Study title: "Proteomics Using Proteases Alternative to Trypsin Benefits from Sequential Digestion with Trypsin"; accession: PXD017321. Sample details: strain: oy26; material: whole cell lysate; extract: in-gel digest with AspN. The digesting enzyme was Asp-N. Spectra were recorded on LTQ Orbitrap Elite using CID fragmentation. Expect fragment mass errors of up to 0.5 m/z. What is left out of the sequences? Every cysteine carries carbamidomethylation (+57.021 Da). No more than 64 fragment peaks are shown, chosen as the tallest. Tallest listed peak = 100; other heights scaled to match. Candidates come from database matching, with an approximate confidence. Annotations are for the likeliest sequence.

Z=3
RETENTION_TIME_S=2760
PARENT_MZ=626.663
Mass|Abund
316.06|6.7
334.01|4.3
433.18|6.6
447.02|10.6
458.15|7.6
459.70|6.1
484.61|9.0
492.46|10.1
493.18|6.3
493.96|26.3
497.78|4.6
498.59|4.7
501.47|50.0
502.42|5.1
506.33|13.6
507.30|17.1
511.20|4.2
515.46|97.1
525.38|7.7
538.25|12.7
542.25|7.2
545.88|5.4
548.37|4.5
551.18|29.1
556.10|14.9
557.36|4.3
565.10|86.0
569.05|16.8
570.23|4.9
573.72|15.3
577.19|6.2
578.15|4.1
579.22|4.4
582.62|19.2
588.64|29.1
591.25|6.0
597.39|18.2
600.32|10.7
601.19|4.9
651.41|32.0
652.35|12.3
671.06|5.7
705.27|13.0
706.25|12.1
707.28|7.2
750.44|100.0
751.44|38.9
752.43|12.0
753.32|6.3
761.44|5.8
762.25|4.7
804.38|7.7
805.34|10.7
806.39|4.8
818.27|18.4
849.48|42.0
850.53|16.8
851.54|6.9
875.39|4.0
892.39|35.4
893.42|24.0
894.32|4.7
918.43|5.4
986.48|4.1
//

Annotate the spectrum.
750.44: y6
515.46: b9^2
565.10: b10^2
849.48: y7
751.44: y6 M+1
892.39: b8
651.41: y5
588.64: y15^3
493.96: y8^2
893.42: b8 M+1
818.27: y14^2
850.53: y7 M+1
506.33: b9-H2O^2
538.25: y4
652.35: y5 M+1
447.02: b8^2
761.44: y13^2
986.48: y8
875.39: b8-NH3

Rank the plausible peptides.
- DQLNRAGHHVVIYERA - near certain

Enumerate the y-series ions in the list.
y4, y5, y6, y7, y8, y13, y14 and y15.